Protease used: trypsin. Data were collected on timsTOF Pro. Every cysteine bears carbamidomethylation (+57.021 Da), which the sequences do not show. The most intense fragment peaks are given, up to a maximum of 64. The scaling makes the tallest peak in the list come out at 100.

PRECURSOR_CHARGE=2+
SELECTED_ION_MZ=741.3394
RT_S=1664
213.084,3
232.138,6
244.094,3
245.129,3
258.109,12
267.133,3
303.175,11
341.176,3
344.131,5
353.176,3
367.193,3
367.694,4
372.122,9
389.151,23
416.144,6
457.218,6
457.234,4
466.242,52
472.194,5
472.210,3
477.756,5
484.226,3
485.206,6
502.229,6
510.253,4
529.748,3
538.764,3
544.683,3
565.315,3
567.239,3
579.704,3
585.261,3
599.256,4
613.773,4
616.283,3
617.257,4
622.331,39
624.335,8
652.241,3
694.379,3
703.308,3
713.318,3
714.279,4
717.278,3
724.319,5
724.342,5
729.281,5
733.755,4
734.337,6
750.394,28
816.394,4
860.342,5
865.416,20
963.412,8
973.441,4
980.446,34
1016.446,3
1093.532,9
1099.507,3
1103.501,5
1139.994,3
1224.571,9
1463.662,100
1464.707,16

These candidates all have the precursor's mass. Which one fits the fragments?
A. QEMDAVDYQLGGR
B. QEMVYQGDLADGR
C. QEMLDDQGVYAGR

C
Match counts for b and y ions: 5 for A, 5 for B and 16 for C.

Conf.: very high
Assignments: 466.242 [y4] | 622.331 [y6] | 980.446 [y9] | 750.394 [y7] | 389.151 [b3] | 865.416 [y8] | 258.109 [b2] | 303.175 [y3] | 372.122 [b3-17] | 1224.571 [y11] | 1093.532 [y10] | 963.412 [y9-17] | 502.229 [b4] | 416.144 [int DDQG] | 485.206 [b4-17] | 232.138 [y2] | 860.342 [b7] | 714.279 [b6-18] | 599.256 [b5-18] | 617.257 [b5] | 538.764 [y10-17^2] | 565.315 [y5] | 1016.446 [b9] | 484.226 [b4-18] | 244.094 [int DQ]